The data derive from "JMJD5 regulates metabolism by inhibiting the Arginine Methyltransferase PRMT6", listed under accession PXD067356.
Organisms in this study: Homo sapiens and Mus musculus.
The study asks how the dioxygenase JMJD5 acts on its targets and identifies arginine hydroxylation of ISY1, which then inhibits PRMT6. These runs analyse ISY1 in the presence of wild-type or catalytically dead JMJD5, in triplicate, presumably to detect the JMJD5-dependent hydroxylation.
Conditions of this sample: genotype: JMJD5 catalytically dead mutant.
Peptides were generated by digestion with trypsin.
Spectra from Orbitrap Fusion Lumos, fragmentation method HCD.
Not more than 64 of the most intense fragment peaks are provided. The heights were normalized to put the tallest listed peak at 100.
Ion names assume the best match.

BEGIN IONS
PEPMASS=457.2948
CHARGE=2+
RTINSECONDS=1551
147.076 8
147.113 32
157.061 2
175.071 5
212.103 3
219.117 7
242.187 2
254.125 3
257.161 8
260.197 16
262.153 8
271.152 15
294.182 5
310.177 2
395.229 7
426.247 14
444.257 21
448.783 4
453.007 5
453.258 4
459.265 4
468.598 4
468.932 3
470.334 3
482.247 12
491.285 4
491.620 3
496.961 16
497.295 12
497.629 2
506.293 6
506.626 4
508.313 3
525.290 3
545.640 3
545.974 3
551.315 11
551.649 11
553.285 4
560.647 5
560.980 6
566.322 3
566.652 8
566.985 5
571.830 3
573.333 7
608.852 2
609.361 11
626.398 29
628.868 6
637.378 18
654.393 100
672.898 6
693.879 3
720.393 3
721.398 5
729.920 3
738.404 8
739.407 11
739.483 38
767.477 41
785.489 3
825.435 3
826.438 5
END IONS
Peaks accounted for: 147.113 (y1); 242.187 (y2-H2O); 260.197 (y2); 262.153 (b5-H2O++); 426.247 (b4-H2O); 444.257 (b4); 448.783 (precursor-NH3++); 470.334 (y4); 626.398 (a6); 654.393 (b6); 739.483 (a7); 767.477 (b7)
Likeliest peptide: RSLSPLIK
Certainty: very likely, 85%
Runners-up: none in contention
Formula: C41H76N12O11 | Theoretical neutral mass: 912.5757 Da | Matched intensity: 50% | Bonds covered: 3 of 7 | Precursor neutral mass: 912.575 Da | Order not fixed by the main ion series: R1-S4, P5-L6
Probably co-isolated: SSETLTFK/2 at m/z 456.74, with 175.071 (b2); 294.182 (y2); 395.229 (y3); 508.313 (y4); 609.361 (y5); 738.404 (y6); 825.435 (y7)